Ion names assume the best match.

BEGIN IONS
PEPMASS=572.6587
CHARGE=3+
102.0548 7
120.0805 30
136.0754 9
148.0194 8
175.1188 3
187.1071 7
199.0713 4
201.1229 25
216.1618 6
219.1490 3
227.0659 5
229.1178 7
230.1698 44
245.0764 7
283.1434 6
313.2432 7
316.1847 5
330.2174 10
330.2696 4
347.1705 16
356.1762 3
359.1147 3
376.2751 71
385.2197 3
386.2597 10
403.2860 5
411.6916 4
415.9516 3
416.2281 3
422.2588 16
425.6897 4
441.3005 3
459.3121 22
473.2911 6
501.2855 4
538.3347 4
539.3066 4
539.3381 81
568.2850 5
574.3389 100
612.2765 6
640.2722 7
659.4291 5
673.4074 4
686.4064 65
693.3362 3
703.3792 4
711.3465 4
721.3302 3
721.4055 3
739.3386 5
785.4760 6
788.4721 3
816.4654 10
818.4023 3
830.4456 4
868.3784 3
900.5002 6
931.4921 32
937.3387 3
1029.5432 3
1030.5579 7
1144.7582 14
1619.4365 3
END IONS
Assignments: [(376.2751, "y1"), (539.3381, "y2"), (686.4064, "y3"), (785.4760, "y4"), (900.5002, "y5"), (1029.5432, "y6"), (459.3121, "b2"), (574.3389, "b3"), (816.4654, "b5"), (931.4921, "b6"), (1030.5579, "b7"), (441.3005, "b2-H2O"), (788.4721, "a5"), (201.1229, "DI-CO internal"), (227.0659, "ED-H2O internal"), (229.1178, "DI internal"), (245.0764, "ED internal"), (473.2911, "K(tmt)D internal"), (102.0548, "imm. E"), (120.0805, "imm. F"), (136.0754, "imm. Y"), (230.1698, "intact tag")]
Candidates, best first: {"TK(tmt)DIEDVFYK(tmt)": "99%"}
Modifications: a TMT 6/10/11-plex tag on K2 and a TMT 6/10/11-plex tag on K10
Monoisotopic mass: 1714.9547 Da
Error: -0.3 ppm
Bond coverage: 8 of 9
Source protein: Serine/arginine-rich splicing factor 1 (Srsf1, Q6PDM2)

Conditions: Sample origin: Mus musculus. Ex vivo enhanced RNA interactome capture (eRIC) was used to define the RNA-bound proteomes of mouse brain, kidney and liver, comparing UV-crosslinked organ cryosections with non-crosslinked controls and with the total proteome input. The sample: strain: C57BL/6J; genotype: wild type. Proteins were proteolysed with trypsin. Acquisition was done on Orbitrap Fusion Lumos.